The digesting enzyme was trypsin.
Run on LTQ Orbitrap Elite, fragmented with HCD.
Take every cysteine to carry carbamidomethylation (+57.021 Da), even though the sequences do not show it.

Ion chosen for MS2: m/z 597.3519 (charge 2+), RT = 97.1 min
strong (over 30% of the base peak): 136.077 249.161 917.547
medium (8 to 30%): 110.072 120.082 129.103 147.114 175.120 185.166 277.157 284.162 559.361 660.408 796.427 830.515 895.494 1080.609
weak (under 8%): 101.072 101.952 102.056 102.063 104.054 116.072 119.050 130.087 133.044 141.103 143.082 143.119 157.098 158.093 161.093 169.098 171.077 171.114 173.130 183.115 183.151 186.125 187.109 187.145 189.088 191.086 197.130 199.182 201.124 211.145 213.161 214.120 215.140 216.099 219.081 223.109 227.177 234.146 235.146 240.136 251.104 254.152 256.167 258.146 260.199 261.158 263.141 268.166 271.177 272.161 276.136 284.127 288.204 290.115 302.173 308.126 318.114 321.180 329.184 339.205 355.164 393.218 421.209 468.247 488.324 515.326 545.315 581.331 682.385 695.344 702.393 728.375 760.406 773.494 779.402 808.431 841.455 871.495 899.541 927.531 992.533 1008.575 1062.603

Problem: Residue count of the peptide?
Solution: Residues: 11.

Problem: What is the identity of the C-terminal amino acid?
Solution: R = arginine.

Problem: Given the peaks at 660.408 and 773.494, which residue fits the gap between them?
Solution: The gap equals 113.086 and corresponds to leucine or isoleucine (L/I), which has a residue mass of 113.084.

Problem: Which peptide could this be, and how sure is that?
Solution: IYSGLTASLLR (firm, 99%)

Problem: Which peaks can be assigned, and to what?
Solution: 136.077: imm Y; 143.119: int. GL-CO; 158.093: y1-NH3; 171.114: int. GL; 173.130: int. SL-CO; 175.120: y1; 183.115: int. SL-H2O; 187.145: int. LT-CO; 197.130: int. LT-H2O; 199.182: int. LL-CO; 201.124: int. SL; 215.140: int. LT; 223.109: int. YS-CO; 227.177: int. LL; 240.136: int. SGL-H2O; 249.161: a2; 251.104: int. YS; 254.152: int. GLT-H2O; 258.146: int. SGL; 271.177: y2-NH3; 272.161: int. GLT; 277.157: b2; 288.204: y2; 290.115: int. YSG-H2O; 308.126: int. YSG; 393.218: a4; 421.209: b4; 488.324: y4; 559.361: y5; 660.408: y6; 773.494: y7; 830.515: y8; 899.541: y9-H2O; 917.547: y9; 1062.603: y10-H2O; 1080.609: y10

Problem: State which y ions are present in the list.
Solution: y1, y2, y4, y5, y6, y7, y8, y9 and y10.

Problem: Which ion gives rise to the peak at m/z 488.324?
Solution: The peak at m/z 488.324 is the ion y4, which here means the last 4 residues (SLLR), charge 1+.